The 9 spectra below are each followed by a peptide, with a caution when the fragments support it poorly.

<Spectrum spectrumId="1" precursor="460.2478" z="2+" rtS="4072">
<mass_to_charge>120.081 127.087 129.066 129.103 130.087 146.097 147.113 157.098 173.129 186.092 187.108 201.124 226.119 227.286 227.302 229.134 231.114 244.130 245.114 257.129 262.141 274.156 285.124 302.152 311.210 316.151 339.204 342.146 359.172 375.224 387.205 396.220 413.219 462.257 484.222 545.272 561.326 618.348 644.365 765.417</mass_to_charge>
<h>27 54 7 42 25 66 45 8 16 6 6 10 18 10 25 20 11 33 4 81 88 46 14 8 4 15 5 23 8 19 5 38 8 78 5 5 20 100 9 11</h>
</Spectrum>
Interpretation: [+26.0157]-QFGVSIDK
Probability correct: 85%
Next best: something else (confidence 15%)
Intensity explained: 69%
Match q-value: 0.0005
Organism: Arabidopsis thaliana
Measured neutral mass: 918.481 Da
Matched peaks:
immonium F	120.081
a1	127.087
y1-H2O	129.103
y1-NH3	130.087
y1	147.113
int(GV)	157.098
int(SI-CO)	173.129
int(VS)	187.108
int(SI)	201.124
y2-H2O	244.130
y2-NH3	245.114
y2	262.141
a2	274.156
b2-NH3	285.124
b2	302.152
int(SID)	316.151
b3-NH3	342.146
b3	359.172
y3	375.224
y4	462.257
b5	545.272
y5	561.326
y6	618.348
y7	765.417

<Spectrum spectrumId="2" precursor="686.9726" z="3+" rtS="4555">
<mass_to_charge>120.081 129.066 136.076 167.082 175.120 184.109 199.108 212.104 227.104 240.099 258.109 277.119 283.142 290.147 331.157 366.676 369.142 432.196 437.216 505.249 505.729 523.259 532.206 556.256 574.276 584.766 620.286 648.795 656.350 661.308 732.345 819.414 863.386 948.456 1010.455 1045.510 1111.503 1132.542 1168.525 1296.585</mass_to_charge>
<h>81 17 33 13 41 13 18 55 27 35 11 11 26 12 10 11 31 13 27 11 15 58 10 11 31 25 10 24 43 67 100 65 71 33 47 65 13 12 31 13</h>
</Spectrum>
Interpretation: EQEYFETSPEYGH[+15.9949]LASR
Probability correct: 35%
Next best: something else (confidence 65%)
Measured neutral mass: 2057.896 Da
Matched peaks:
immonium F	120.081
immonium Y	136.076
y1	175.120
int(PE-CO)	199.108
int(PE)	227.104
b2-H2O	240.099
b2	258.109
int(FE)	277.119
b3-H2O	369.142
y9^2	523.259
b4-H2O	532.206
y6	656.350
y7	819.414
y8	948.456
y9	1045.510
y10	1132.542

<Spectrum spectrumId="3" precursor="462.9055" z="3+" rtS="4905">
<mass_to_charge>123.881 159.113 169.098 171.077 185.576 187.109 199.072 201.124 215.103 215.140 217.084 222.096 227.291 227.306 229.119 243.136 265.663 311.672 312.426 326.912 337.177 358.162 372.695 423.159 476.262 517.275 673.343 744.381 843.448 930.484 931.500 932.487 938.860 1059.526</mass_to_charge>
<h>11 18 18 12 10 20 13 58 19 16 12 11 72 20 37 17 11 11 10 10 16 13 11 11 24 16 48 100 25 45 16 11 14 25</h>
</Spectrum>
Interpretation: VDIESVAGT[-18.0106]GPFGR
Probability correct: 85%
Next best: something else (confidence 15%)
Intensity explained: 64%
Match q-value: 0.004
Measured neutral mass: 1385.695 Da
Matched peaks:
a2	187.109
int(ES-H2O)	199.072
int(DI-CO)	201.124
b2	215.103
int(IE-CO)	215.140
int(ES)	217.084
int(DI)	229.119
int(IE)	243.136
y7^2	337.177
int(DIE)	358.162
y8^2	372.695
y4	476.262
y7	673.343
y8	744.381
y9	843.448
y10	930.484
y11	1059.526

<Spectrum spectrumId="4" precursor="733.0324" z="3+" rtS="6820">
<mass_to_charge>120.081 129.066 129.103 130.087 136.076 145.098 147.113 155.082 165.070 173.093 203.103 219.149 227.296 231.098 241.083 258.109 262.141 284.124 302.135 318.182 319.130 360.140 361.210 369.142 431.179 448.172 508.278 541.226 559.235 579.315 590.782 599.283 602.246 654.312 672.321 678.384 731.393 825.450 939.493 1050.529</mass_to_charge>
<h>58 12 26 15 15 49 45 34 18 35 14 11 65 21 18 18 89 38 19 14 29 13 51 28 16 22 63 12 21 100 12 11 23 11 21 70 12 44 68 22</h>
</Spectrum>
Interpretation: ATEEQLKTVM[+15.9949]E[-18.0106]NFVAFVDK
Probability correct: 80%
Next best: ATEEQLKT[-18.0106]VM[+15.9949]ENFVAFVDK (confidence 5%); something else (confidence 15%)
The site of the modification is ambiguous.
Organism: Bos taurus
Measured neutral mass: 2196.075 Da
Matched peaks (first sequence):
immonium F	120.081
y1-H2O	129.103
y1-NH3	130.087
a2	145.098
y1	147.113
b2-H2O	155.082
b2	173.093
int(TE-CO)	203.103
int(TE)	231.098
int(EQ)	258.109
y2	262.141
b3-H2O	284.124
b3	302.135
int(FVA)	318.182
int(TEE)	360.140
y3	361.210
b4	431.179
y4	508.278
b5-H2O	541.226
b5	559.235
y5	579.315
y10^2	599.283
b6-H2O	654.312
b6	672.321
y6	678.384
y7	825.450
y8	939.493
y9	1050.529

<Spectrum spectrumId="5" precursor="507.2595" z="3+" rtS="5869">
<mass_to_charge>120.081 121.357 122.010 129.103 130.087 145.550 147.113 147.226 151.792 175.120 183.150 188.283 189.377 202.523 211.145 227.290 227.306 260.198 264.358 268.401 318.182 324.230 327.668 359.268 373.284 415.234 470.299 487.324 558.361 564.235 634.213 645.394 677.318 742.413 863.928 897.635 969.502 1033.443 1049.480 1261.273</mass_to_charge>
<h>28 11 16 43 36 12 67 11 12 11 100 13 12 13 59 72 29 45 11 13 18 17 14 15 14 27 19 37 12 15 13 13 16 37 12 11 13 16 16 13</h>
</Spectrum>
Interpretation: LPLFGC[+45.9877]TD[-18.0106]SAQVLK
Probability correct: 85%
Next best: something else (confidence 15%)
Intensity explained: 66%
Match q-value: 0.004
Measured neutral mass: 1518.757 Da
Matched peaks:
immonium F	120.081
y1-H2O	129.103
y1-NH3	130.087
y1	147.113
a2	183.150
b2	211.145
y2	260.198
int(LFG)	318.182
b3	324.230
y3	359.268
int(PLFG)	415.234
y4-NH3	470.299
y4	487.324
y5	558.361
int(PLFGC[+45.9877])	564.235
y6	645.394
b6	677.318
y7	742.413
b10	1033.443
y10	1049.480

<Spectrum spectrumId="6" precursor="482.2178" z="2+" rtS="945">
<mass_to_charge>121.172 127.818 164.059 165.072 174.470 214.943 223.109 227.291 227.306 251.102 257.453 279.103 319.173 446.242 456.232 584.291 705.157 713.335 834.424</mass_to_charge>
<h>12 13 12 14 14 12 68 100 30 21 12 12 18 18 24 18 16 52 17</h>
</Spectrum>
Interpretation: SYEQHGSR
Probability correct: 99%
Intensity explained: 42%
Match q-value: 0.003
Organism: Homo sapiens
Measured neutral mass: 962.421 Da
Matched peaks:
a2	223.109
b2	251.102
y3	319.173
y4	456.232
y5	584.291
y6	713.335

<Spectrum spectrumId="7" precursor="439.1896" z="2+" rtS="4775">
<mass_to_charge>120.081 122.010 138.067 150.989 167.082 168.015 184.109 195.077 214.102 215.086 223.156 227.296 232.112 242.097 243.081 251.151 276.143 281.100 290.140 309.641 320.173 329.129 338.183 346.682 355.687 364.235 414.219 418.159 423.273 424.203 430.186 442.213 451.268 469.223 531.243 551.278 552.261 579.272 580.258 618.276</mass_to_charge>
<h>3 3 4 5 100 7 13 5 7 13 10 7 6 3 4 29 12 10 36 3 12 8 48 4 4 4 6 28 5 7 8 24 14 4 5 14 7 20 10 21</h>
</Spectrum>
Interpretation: QMSLHLC[+45.9877]
Probability correct: 99%
Intensity explained: 53%
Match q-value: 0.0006
Measured neutral mass: 876.365 Da
Matched peaks:
y1	168.015
a2	232.112
b2-H2O	242.097
b2-NH3	243.081
y2	281.100
b5-H2O^2	290.140
y5^2	309.641
int(SLH-H2O)	320.173
b3-H2O	329.129
int(SLH)	338.183
b6-H2O^2	346.682
b6^2	355.687
int(LHL)	364.235
y3	418.159
p-H2O^2	430.186
b4-H2O	442.213
int(SLHL)	451.268
int(MSLH)	469.223
y4	531.243
b5-H2O	579.272
b5-NH3	580.258
y5	618.276

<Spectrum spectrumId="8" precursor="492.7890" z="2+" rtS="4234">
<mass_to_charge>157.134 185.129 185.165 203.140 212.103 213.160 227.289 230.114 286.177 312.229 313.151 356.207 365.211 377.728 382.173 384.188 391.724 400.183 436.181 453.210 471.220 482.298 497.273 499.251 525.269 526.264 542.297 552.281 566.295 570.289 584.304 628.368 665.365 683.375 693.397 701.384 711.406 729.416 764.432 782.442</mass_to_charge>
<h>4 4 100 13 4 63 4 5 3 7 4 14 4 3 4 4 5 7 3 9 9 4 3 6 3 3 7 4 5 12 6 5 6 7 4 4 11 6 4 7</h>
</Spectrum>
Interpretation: LVVSTQT[-18.0106]ALA
Probability correct: 75%
Next best: LVVST[-18.0106]QTALA (confidence 10%); LVVS[-18.0106]TQTALA (confidence 5%)
The site of the modification is ambiguous.
Organism: Bos taurus
Measured neutral mass: 983.563 Da
Matched peaks (first sequence):
y2-H2O	185.129
a2	185.165
y2	203.140
int(QT[-18.0106])	212.103
b2	213.160
int(TQ)	230.114
int(VVS)	286.177
b3	312.229
int(TQT[-18.0106])	313.151
int(TQT[-18.0106]A)	384.188
int(STQT[-18.0106])	400.183
b5-H2O	482.298
b6	628.368
b7-H2O	693.397
b7	711.406
b8-H2O	764.432
b8	782.442

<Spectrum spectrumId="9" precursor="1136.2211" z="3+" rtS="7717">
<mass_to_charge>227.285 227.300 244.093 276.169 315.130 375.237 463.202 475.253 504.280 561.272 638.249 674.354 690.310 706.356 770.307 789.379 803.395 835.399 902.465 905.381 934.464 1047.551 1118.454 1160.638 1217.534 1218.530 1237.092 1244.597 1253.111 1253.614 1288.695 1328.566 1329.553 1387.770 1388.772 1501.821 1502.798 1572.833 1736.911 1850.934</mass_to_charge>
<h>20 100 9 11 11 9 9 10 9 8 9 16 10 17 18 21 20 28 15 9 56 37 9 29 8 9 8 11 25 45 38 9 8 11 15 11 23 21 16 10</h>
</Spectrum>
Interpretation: IADQFVEVPGGTNNNNYAN[+0.9840]VQLIVEMAEVTR
Probability correct: 35%
Next best: IADQFVEVPGGTNNNN[+0.9840]YANVQLIVEMAEVTR (confidence 30%); IADQFVEVPGGTNNN[+0.9840]NYANVQLIVEMAEVTR (confidence 10%); IADQFVEVPGGTNN[+0.9840]NNYANVQLIVEMAEVTR (confidence 10%); something else (confidence 15%)
The site of the modification is ambiguous.
Measured neutral mass: 3405.641 Da
Matched peaks (first sequence):
int(DQ)	244.093
y2	276.169
int(ADQ)	315.130
y3	375.237
int(FVEV)	475.253
y4	504.280
b6	674.354
y6	706.356
b7	803.395
y7	835.399
b8	902.465
y8	934.464
y9	1047.551
y10	1160.638
y23-NH3^2	1244.597
y23^2	1253.111
y23^2+i	1253.614
y11	1288.695
y12	1387.770
y12+i	1388.772
y13	1502.798
y15	1736.911
y16	1850.934

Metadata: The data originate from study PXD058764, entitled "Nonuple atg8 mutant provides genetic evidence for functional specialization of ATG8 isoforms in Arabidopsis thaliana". Species sampled: Arabidopsis thaliana. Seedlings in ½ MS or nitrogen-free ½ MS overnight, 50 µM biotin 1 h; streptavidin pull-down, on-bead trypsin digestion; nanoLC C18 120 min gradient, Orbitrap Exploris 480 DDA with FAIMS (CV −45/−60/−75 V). Sample details: strain: Col-0; material: seedlings, 7-day-old; extract: streptavidin pull-down of biotinylated proteins, on-bead trypsin digest. Proteolysis: trypsin. Spectra were acquired by HCD fragmentation; the instrument was Orbitrap Exploris 480.